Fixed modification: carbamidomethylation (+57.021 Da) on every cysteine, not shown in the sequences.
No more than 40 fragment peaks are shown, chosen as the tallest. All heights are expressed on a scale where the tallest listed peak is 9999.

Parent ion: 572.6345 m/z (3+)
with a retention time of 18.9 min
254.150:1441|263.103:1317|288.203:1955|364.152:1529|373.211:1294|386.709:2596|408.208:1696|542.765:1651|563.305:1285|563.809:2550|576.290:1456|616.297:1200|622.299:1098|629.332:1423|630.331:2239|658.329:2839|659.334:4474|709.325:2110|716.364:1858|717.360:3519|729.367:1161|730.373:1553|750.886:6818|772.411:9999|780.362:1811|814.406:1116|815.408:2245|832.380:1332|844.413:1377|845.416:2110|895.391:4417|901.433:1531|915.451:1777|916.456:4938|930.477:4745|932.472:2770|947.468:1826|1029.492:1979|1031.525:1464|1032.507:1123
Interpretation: SKGVLFHCDAVQGIGK
Certainty: 0.90
Mods: only the fixed ones | Chemical formula: C75H122N22O22S | Theoretical neutral mass: 1714.8825 Da | Precursor mass error: -0.5 ppm | Intensity explained: 12% | Cleavages seen: 4 of 15 | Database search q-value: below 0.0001 | From protein: Cysteine desulfurase IscS (iscS, Q1D2G6) | Position in protein: 225-240 | Species: Myxococcus xanthus
Interpreted peaks: 542.77 (y10^2); 616.30 (y11^2); 750.89 (y14^2); 947.47 (y9)

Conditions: The analysed material came from Myxococcus xanthus DK 1622. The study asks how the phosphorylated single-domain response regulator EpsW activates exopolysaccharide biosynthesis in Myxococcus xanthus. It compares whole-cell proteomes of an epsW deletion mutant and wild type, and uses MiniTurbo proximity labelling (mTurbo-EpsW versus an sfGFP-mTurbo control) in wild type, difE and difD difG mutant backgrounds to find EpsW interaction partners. Sample details: strain: DK1622 background; material: cells. The peptides come from proteins digested with trypsin. How were the spectra acquired? On Orbitrap Exploris 480, using HCD.